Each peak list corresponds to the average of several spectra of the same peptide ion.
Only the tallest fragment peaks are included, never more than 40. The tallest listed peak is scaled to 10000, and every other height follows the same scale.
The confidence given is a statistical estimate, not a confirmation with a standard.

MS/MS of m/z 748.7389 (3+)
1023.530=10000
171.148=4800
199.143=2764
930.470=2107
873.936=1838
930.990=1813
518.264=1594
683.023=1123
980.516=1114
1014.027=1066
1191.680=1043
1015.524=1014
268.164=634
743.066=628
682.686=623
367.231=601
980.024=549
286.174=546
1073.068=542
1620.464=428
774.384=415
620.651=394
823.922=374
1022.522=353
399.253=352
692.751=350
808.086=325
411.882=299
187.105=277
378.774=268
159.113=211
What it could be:
- VVSVLTVLHQDWLNGKEYK[Oxidation] (confidence 90%)
Modified residues: oxidation on K19
Formula: C103H162N26O30
Monoisotopic mass: 2243.1950 Da
Explained intensity: 82%
Bonds covered: 6 of 18
Fragment annotation: 159.113 int(VS-CO) | 171.148 a2 | 187.105 int(VS) | 199.143 b2 | 268.164 b3-H2O | 286.174 b3 | 367.231 b4-H2O | 399.253 int(VSVL) | 518.264 y8-H2O++ | 682.686 y17+++ | 683.023 y17+++ M+1 | 743.066 prec-NH3+++ | 873.936 y14++ | 930.470 y15++ | 980.024 y16++ | 980.516 y16++ M+1 | 1023.530 y17++ | 1073.068 y18++ | 1191.680 b11

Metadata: The fragmentation method was HCD.